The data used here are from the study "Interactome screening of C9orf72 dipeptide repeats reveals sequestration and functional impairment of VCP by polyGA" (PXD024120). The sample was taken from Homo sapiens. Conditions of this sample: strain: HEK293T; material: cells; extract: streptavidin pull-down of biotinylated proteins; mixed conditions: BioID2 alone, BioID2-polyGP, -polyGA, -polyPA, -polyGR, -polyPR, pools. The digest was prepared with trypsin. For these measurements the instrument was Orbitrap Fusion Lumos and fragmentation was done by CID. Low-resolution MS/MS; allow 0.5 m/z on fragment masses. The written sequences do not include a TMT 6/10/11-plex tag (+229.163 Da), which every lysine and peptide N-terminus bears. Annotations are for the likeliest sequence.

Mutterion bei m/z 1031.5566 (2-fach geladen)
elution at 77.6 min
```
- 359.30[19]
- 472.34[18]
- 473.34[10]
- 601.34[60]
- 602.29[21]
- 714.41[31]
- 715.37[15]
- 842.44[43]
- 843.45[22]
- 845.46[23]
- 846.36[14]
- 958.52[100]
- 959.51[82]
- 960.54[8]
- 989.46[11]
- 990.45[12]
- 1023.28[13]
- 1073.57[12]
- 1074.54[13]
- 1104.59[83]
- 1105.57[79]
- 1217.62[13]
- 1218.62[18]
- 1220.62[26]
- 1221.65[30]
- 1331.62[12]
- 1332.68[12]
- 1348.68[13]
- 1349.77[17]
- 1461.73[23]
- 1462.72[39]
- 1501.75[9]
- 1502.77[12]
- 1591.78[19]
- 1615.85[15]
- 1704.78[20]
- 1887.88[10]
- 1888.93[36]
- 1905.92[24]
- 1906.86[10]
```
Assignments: b1 at 359.30; b2 at 472.34; b3 at 601.34; b3 13C at 602.29; b4 at 714.41; b4 13C at 715.37; b5 at 842.44; b5 13C at 843.45; y8 at 845.46; y8 13C at 846.36; y9 at 958.52; b6 at 989.46; y10 at 1073.57; b7 at 1104.59; b8 at 1217.62; y11 at 1220.62; y12-NH3 at 1331.62; y12-NH3 13C at 1332.68; y12 at 1348.68; y13 at 1461.73; b11 at 1501.75; b15 at 1887.88
Suggested sequence: ELELQFDLGNLLASDR
Est. probability: 99%
Chemical formula: C88[13C]4H149N22[15N]O30
Calculated mass: 2061.0945 Da
Error: +2.0 ppm
Share of listed intensity explained: 56%
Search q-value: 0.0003
Protein match: Ribosome biogenesis regulatory protein homolog (RRS1, Q15050)
Residues: 29-44
Taxon: Homo sapiens
Observed mass: 2061.099 Da
Stretches of unproven order: G9-L11, L12-D15